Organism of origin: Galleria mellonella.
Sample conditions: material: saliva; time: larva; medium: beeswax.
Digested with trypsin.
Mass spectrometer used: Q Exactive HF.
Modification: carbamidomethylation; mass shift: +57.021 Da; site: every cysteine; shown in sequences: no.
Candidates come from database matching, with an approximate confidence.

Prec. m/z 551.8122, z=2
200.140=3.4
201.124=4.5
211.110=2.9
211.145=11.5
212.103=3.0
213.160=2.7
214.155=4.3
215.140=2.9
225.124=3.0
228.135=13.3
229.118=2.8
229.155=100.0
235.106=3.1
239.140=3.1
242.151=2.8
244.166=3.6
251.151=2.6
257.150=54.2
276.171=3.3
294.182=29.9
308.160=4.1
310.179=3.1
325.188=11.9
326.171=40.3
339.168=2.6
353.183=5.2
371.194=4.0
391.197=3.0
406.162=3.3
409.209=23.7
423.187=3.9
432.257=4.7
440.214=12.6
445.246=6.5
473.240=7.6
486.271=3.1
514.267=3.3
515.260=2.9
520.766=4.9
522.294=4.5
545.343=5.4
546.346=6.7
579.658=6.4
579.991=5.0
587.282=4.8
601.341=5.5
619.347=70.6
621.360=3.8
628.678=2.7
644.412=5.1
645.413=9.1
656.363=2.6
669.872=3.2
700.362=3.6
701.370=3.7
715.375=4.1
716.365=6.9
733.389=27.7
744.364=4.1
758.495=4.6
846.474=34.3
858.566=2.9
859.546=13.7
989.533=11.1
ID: IE[+14.0157]INPIDFK (prob. 90%)
Mods: methylation on E2
Monoisotopic mass: 1101.6070 Da
Matched intensity: 77%
Protein match: Apolipophorin isoform X1 (LOC113521068, A0A6J1X726)
Location: 1254-1262
Measured neutral mass: 1101.610 Da
Residues whose order the peaks leave open: F8-K9
Fragment assignments: 200.14 IN-CO internal; 201.12 ID-CO internal; 211.15 PI internal; 212.10 NP internal; 228.14 IN internal; 229.12 ID internal; 229.16 a2; 239.14 b2-H2O; 257.15 b2; 276.17 y2-H2O; 294.18 y2; 310.18 y5++; 325.19 INP internal; 326.17 PID internal; 353.18 E[+14.0157]IN-H2O internal; 371.19 E[+14.0157]IN internal; 391.20 y3-H2O; 409.21 y3; 440.21 NPID internal; 473.24 PIDF internal; 522.29 y4; 601.34 y5-H2O; 619.35 y5; 715.38 y6-H2O; 716.37 y6-NH3; 733.39 y6; 846.47 y7; 989.53 y8